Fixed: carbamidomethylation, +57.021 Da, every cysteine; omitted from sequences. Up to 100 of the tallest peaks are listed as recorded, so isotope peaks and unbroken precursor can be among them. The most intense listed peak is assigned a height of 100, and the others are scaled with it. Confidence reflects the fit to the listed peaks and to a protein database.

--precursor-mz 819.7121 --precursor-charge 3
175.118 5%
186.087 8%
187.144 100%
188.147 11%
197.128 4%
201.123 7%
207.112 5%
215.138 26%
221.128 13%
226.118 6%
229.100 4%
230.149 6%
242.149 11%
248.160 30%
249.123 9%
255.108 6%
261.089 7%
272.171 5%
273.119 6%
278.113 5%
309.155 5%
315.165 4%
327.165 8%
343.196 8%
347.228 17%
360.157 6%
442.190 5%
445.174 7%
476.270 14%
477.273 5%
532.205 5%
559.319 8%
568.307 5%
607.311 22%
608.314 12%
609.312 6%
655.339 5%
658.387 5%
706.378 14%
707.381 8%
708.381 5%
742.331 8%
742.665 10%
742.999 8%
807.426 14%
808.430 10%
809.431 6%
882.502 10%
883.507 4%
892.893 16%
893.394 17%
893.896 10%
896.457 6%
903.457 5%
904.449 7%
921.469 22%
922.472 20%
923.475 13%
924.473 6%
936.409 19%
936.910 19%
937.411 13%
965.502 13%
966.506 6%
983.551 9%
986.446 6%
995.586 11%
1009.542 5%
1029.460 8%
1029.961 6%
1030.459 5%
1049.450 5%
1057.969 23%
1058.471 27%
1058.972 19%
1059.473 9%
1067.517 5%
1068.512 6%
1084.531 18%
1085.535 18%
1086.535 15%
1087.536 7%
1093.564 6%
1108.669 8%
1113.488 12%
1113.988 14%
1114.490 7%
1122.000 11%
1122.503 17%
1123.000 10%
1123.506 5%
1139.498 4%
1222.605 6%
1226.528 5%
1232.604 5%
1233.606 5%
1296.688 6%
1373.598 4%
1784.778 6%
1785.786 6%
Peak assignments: 186.087 int QG, 187.144 a2, 188.147 a2 13C, 197.128 b2-H2O, 201.123 int TV, 215.138 b2, 229.100 int PM, 230.149 y2-H2O, 242.149 int LQ, 248.160 y2, 255.108 int QGS-H2O, 261.089 int ME, 273.119 int QGS, 278.113 int YN, 315.165 int NTV, 343.196 b3, 347.228 y3, 360.157 int VME, 476.270 y4, 477.273 y4 13C, 568.307 b6-H2O, 607.311 y5, 608.314 y5 13C, 609.312 y5 13C2, 655.339 b7-H2O, 706.378 y6, 707.381 y6 13C, 708.381 y6 13C2, 807.426 y7, 808.430 y7 13C, 809.431 y7 13C2, 892.893 y15(2+), 893.394 y15(2+) 13C, 893.896 y15(2+) 13C2, 903.457 y8-H2O, 904.449 y8-NH3, 921.469 y8, 922.472 y8 13C, 923.475 y8 13C2, 924.473 y8 13C3, 936.409 y16(2+), 936.910 y16(2+) 13C, 937.411 y16(2+) 13C2, 1029.460 y18(2+), 1029.961 y18(2+) 13C, 1030.459 y18(2+) 13C2, 1049.450 y19-NH3(2+), 1057.969 y19(2+), 1058.471 y19(2+) 13C, 1058.972 y19(2+) 13C2, 1059.473 y19(2+) 13C3, 1084.531 y9, 1085.535 y9 13C, 1086.535 y9 13C2, 1087.536 y9 13C3, 1113.488 y20-NH3(2+), 1113.988 y20-NH3(2+) 13C, 1114.490 y20-NH3(2+) 13C2, 1122.000 y20(2+), 1122.503 y20(2+) 13C, 1123.000 y20(2+) 13C2, 1123.506 y20(2+) 13C3, 1139.498 b11, 1226.528 b12, 1373.598 b13, 1784.778 y15, 1785.786 y15 13C
Leading candidate: TLQGSVSPMTDSFYNTVMEVTK with a sodium ion in place of a proton (+21.982 Da) (unlocalised), very likely, 90%

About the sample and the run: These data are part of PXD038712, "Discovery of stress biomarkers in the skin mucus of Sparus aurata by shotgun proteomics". Source organism: Sparus aurata. Sample details: material: skin mucus; treatment: hypoxia. The digest was prepared with trypsin. Spectra from Q Exactive.